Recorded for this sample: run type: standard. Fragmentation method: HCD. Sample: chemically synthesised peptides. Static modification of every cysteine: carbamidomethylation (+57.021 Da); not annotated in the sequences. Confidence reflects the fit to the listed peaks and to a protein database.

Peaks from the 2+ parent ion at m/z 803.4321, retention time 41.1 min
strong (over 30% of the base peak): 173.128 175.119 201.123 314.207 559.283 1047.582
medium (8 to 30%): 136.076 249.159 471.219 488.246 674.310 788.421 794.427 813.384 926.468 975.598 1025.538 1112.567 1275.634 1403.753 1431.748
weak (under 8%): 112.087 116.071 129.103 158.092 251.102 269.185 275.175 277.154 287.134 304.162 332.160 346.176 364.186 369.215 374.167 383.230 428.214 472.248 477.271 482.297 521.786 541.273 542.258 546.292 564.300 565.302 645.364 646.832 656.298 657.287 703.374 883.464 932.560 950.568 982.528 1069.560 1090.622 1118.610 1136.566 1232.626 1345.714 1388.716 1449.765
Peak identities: [(175.119, "y1"), (304.162, "y2"), (488.246, "y4"), (559.283, "y5"), (674.310, "y6"), (472.248, "y8(2+)"), (521.786, "y9(2+)"), (565.302, "y10(2+)"), (646.832, "y11(2+)"), (703.374, "y12(2+)"), (201.123, "b2"), (314.207, "b3"), (477.271, "b4"), (564.300, "b5"), (932.560, "b8"), (1047.582, "b9"), (1118.610, "b10"), (1431.748, "b13"), (158.092, "y1-NH3"), (287.134, "y2-NH3"), (374.167, "y3-NH3"), (471.219, "y4-NH3"), (541.273, "y5-H2O"), (542.258, "y5-NH3"), (656.298, "y6-H2O"), (657.287, "y6-NH3"), (813.384, "y7-NH3"), (926.468, "y8-NH3"), (1025.538, "y9-NH3"), (1112.567, "y10-NH3"), (1275.634, "y11-NH3"), (1388.716, "y12-NH3"), (546.292, "b5-H2O"), (645.364, "b6-H2O"), (173.128, "a2"), (1090.622, "a10"), (1403.753, "a13"), (794.427, "p-H2O(2+)"), (249.159, "int LY-CO"), (251.102, "int YS"), (277.154, "int LY"), (346.176, "int LYS-H2O"), (364.186, "int LYS"), (112.087, "imm(R-NH3)"), (136.076, "imm(Y)")]
Sequence: SLLYSVLRDAPSER
Certainty: confident, 99%
Modified residues: none
Molecular formula: C70H116N20O23
Monoisotopic mass: 1604.8522 Da
Precursor error: -1.6 ppm
Order not shown by the fragments: S1-L2, L7-R8, P11-S12